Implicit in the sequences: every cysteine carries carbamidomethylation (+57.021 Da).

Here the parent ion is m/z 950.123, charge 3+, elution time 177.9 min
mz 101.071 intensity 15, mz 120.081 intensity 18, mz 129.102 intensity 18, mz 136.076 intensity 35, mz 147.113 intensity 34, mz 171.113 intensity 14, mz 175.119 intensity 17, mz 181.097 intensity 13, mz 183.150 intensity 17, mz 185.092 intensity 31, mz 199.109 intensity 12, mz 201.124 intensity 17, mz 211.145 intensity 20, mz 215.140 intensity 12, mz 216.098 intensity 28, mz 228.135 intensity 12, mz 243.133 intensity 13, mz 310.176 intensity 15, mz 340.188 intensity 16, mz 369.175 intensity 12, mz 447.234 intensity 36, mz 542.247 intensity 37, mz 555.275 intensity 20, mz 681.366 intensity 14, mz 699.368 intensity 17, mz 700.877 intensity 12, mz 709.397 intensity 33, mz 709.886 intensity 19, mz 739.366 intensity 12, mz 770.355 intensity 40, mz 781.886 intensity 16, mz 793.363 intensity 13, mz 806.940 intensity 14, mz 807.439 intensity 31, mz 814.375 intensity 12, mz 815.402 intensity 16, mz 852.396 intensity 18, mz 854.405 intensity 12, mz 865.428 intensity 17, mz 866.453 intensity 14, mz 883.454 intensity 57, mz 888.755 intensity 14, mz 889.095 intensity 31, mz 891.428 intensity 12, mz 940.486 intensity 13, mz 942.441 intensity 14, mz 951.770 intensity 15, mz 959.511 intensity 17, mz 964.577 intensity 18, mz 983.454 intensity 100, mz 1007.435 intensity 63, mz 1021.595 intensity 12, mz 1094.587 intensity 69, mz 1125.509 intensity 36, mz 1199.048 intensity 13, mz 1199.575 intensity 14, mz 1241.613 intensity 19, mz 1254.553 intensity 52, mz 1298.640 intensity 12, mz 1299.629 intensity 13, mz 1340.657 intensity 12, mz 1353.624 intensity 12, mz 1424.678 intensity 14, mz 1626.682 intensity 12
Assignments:
ion	m/z
y1 +K	147.113
y2 +Y	310.176
y3 +H	447.234
y6 +NYQ	852.396
y8 +CL	1125.509
y9 +E	1254.553
y10 +V	1353.624
y16++	983.454
y23+++	888.755
b2 +PS	185.092
b6	555.275
b8 +SQ	770.355
b9 +L	883.454
b14	1424.678
y1-H2O	129.102
b9-H2O	865.428
int PLE	340.188
int PLESD	542.247
imm. Q	101.071
imm. Y	136.076
y23+++ M+1	889.095
Proposed sequence: PSPTATSQLPLESDAVECLNYQHYK
ID confidence: near certain
Mods: only the fixed ones
Elemental formula: C124H190N32O43S
Monoisotopic mass: 2847.3385 Da
Intensity explained: 46%
Protein match: Heterogeneous nuclear ribonucleoprotein K (HNRNPK, P61978)
Taxon: Homo sapiens
Precursor neutral mass: 2847.347 Da
Residues the ladder does not order: P1-S2, P3-T6, S7-Q8, P10-D14, C18-L19, N20-Q22

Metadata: Sample: Homo sapiens. Conditions of this sample: material: cell line; strain: SKOV3IP1. Dissociation method: HCD.